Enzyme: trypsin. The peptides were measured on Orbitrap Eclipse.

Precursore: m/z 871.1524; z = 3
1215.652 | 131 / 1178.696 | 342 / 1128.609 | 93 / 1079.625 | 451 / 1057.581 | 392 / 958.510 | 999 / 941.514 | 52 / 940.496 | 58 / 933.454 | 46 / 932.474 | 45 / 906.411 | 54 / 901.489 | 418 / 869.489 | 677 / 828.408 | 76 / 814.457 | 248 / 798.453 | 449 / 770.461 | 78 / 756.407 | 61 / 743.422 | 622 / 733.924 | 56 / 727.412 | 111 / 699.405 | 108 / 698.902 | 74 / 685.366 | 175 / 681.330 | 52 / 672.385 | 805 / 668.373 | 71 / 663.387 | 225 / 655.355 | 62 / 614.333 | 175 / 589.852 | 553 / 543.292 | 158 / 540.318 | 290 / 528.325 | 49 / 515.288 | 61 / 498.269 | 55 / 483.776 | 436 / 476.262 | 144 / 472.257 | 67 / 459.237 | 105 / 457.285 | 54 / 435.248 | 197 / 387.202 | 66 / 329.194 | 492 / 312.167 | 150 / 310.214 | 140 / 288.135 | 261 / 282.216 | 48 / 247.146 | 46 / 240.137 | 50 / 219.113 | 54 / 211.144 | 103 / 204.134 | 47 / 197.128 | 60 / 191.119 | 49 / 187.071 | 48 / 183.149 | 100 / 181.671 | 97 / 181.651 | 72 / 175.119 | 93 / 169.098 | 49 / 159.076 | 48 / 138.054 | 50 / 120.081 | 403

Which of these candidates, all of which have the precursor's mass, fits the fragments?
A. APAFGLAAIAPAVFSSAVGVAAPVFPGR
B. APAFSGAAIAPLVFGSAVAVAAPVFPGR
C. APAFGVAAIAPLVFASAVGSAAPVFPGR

Answer: C
b and y ions that find a matching peak: 9 for A, 9 for B and 21 for C.

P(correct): 98%
Fragment ions:
  120.081 immonium F
  159.076 int(AS)
  169.098 b2+
  175.119 y1+
  183.149 int(PL-CO)
  191.119 int(AF-CO)
  197.128 int(PV)
  211.144 int(PL)
  219.113 int(AF)
  240.137 b3+
  247.146 int(VF)
  310.214 int(PLV)
  312.167 y3-NH3+
  329.194 y3+
  387.202 b4+
  457.285 int(PLVF)
  459.237 y4-NH3+
  472.257 int(PAFGV)
  476.262 y4+
  498.269 int(PVFPG)
  543.292 b6+
  614.333 b7+
  655.355 y6-NH3+
  672.385 y6+
  685.366 b8+
  743.422 y7+
  770.461 a9+
  798.453 b9+
  814.457 y8+
  869.489 b10+
  901.489 y9+
  940.496 y10-H2O+
  958.510 y10+
  1057.581 y11+
  1079.625 b12+
  1128.609 y12+
  1178.696 b13+
  1215.652 y13+